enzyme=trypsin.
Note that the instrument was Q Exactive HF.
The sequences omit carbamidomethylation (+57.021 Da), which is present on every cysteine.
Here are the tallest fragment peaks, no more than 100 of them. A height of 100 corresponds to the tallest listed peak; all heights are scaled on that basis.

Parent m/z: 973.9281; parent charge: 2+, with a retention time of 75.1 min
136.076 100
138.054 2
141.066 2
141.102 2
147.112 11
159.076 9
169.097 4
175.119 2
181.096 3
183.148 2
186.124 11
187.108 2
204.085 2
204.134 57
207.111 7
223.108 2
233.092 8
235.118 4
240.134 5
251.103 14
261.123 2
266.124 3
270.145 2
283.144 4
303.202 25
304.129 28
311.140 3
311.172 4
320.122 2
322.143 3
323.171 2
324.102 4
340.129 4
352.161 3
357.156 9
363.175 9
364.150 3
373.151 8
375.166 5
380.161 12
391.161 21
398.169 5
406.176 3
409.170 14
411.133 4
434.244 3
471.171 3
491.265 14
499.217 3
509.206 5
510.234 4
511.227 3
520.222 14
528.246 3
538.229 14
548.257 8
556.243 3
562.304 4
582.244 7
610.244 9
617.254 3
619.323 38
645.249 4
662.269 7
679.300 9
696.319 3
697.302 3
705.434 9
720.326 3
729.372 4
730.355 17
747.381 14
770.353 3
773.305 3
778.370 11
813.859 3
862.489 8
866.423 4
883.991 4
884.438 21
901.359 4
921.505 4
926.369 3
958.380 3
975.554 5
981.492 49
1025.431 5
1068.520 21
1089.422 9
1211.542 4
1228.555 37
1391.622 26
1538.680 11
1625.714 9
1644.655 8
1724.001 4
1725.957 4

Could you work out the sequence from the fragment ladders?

The precursor at m/z 973.9281, charge 2+, has a neutral mass of 1945.842 Da.

y-ion series, C-terminus onward, starting at 19.018 (water plus a proton):
y1 147.112: +128.094 = K
y2 204.134: +57.022 = G
y3 303.202: +99.068 = V
y4 434.244: +131.042 = M
y5 491.265: +57.021 = G
y6 562.304: +71.039 = A
y7 619.323: +57.019 = G
y8 747.381: +128.058 = Q
y9 884.438: +137.057 = H
y10 981.492: +97.054 = P
y11 1068.520: +87.028 = S
y12 1228.555: +160.035 = C(+57.02)
y13 1391.622: +163.067 = Y
y14 1538.680: +147.058 = F
y15 1625.714: +87.034 = S
Step from the last y ion to MH+: 321.13 = an open gap

b-ion ladder, read starting at the N-terminus, from a single proton (1.007):
b2 159.076: +158.069 = perhaps A + S, or G + T (order unknown)
b3 322.143: +163.067 = Y
b4 409.170: +87.027 = S
b5 556.243: +147.073 = F
b? 1644.655: +1088.412 = an open gap
Remainder from the last b ion to MH+ minus water: 284.18 = perhaps K + R (order unknown)

Combined: [gap 158.069]YSFYCSPHQGAGMVGK. These steps give only the mass of each gap.

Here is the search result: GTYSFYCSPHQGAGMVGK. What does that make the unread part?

The gap of 158.069 is GT, calculated 158.069.
The peptide's calculated mass is 1945.845 Da.

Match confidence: secure
Identified fragments:
| m/z | ion |
|---|---|
| 136.076 | imm. Y |
| 204.134 | y2 |
| 981.492 | y10 |
| 619.323 | y7 |
| 1228.555 | y12 |
| 304.129 | b3-H2O |
| 1391.622 | y13 |
| 303.202 | y3 |
| 391.161 | b4-H2O |
| 884.438 | y9 |
| 1068.520 | y11 |
| 730.355 | y8-NH3 |
| 491.265 | y5 |
| 538.229 | b5-H2O |
| 251.103 | internal YS |
| 409.170 | b4 |
| 747.381 | y8 |
| 380.161 | internal YSF-H2O |
| 186.124 | y2-H2O |
| 1538.680 | y14 |
| 147.112 | y1 |
| 159.076 | b2 |
| 1625.714 | y15 |
| 363.175 | internal PHQ |
| 548.257 | internal PHQGAG |
| 233.092 | internal YS-H2O |
| 1644.655 | b15 |
| 398.169 | internal YSF |
| 283.144 | internal FY-CO |
| 324.102 | internal YC |
| 562.304 | y6 |
| 235.118 | internal PH |
| 1211.542 | y12-NH3 |
| 411.133 | internal YCS |
| 556.243 | b5 |
| 434.244 | y4 |
| 499.217 | internal TYSF |
| 322.143 | b3 |
| 311.140 | internal FY |
| 696.319 | y13^2 |
| 528.246 | a5 |
| 266.124 | internal HQ |
| 471.171 | internal FYC |
| 187.108 | y2-NH3 |
| 223.108 | internal YS-CO |
| 141.066 | b2-H2O |